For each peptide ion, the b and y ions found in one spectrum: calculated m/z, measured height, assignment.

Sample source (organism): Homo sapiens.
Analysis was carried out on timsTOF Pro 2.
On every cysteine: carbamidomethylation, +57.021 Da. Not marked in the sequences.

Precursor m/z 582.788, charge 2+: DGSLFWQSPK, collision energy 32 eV
244.17:18 "y2"
260.09:12 "b3"
331.20:34 "y3"
373.17:3 "b4"
459.26:59 "y4"
520.24:12 "b5"
645.34:100 "y5"
706.32:8 "b6"
792.40:76 "y6"
834.38:4 "b7"
905.49:31 "y7"
921.41:10 "b8"
992.52:23 "y8"

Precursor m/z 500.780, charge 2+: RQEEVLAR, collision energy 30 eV
458.31:100 "y4"
543.25:41 "b4"
587.35:64 "y5"
642.32:41 "b5"
716.39:17 "y6"
755.40:17 "b6"
826.44:39 "b7"
844.45:47 "y7"

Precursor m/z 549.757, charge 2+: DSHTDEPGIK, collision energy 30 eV
340.13:100 "b3"
414.27:87 "y4"
441.17:77 "b4"
543.31:81 "y5"
556.20:71 "b5"
658.34:50 "y6"
685.24:92 "b6"
759.39:87 "y7"
782.30:100 "b7"
839.32:96 "b8"
896.45:40 "y8"
952.40:38 "b9"

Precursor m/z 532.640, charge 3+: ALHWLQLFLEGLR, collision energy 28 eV
345.22:14 "y3"
474.27:61 "y4"
505.28:100 "b8(2+)"
587.35:30 "y5"
621.35:52 "b5"
734.42:51 "y6"
847.50:35 "y7"
1009.56:30 "b8"

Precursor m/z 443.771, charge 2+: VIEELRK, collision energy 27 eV
213.16:16 "b2"
303.21:12 "y2"
342.20:11 "b3"
416.30:32 "y3"
471.24:9 "b4"
545.34:14 "y4"
584.33:11 "b5"
674.38:100 "y5"
787.47:20 "y6"

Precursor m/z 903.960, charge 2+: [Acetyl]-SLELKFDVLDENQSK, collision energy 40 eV
243.13:100 "b2"
372.18:30 "b3"
476.25:95 "y4"
485.26:60 "b4"
605.29:52 "y5"
720.32:48 "y6"
1087.60:57 "b9"
1202.63:12 "b10"
1331.67:13 "b11"